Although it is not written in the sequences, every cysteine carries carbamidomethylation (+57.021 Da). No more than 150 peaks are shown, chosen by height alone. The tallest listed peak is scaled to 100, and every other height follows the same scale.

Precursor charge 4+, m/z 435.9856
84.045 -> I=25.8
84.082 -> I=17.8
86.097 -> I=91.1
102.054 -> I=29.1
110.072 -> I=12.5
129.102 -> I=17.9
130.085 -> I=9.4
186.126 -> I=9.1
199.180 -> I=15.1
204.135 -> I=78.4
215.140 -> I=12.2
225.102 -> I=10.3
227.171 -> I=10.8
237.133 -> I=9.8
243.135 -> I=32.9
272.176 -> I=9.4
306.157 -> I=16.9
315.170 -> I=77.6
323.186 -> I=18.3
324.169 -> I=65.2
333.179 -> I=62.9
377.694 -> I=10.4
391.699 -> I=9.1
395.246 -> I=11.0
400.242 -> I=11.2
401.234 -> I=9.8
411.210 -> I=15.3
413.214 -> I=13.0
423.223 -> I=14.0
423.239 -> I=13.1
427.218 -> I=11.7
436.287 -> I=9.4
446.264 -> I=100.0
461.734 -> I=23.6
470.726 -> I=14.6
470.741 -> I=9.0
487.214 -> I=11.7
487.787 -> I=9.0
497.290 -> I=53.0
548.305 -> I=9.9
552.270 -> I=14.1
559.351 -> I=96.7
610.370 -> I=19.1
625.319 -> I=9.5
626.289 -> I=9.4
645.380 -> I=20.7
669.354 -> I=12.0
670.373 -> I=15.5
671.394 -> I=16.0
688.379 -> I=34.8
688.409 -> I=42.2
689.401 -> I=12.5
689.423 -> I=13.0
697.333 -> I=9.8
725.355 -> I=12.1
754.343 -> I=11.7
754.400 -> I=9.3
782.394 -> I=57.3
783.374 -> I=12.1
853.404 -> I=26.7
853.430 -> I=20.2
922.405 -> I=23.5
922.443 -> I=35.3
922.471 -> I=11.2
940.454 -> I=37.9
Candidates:
- VSHVSTGGGASLELLEGK [99%]
Modifications: none
Chemical formula: C74H125N21O27
Theoretical neutral mass: 1739.9054 Da
Precursor mass error: +4.5 ppm
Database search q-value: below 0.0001
Identified fragments:
* 446.264 = y4
* 559.351 = y5
* 86.097 = imm(L/I)
* 204.135 = y2
* 315.170 = y3-H2O
* 324.169 = b3
* 333.179 = y3
* 782.394 = b9
* 940.454 = b11
* 922.443 = b11-H2O
* 688.379 = y6
* 243.135 = internal LE
* 102.054 = imm(E)
* 853.404 = b10
* 84.045 = imm(E-H2O)
* 461.734 = b11-H2O++
* 129.102 = y1-H2O
* 84.082 = imm(K-NH3)
* 306.157 = b6++
* 670.373 = y6-H2O
* 470.726 = b11++
* 423.239 = b4
* 110.072 = imm(H)
* 215.140 = internal LE-CO
* 725.355 = b8
* 427.218 = b10++
* 395.246 = a4
* 225.102 = internal SH
* 237.133 = internal HV
* 401.234 = y7++
* 130.085 = y1-NH3
* 391.699 = b9++
* 186.126 = y2-H2O

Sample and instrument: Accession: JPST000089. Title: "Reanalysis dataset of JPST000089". Species of origin: Homo sapiens. Digestion was done with trypsin. Spectra from TripleTOF 5600.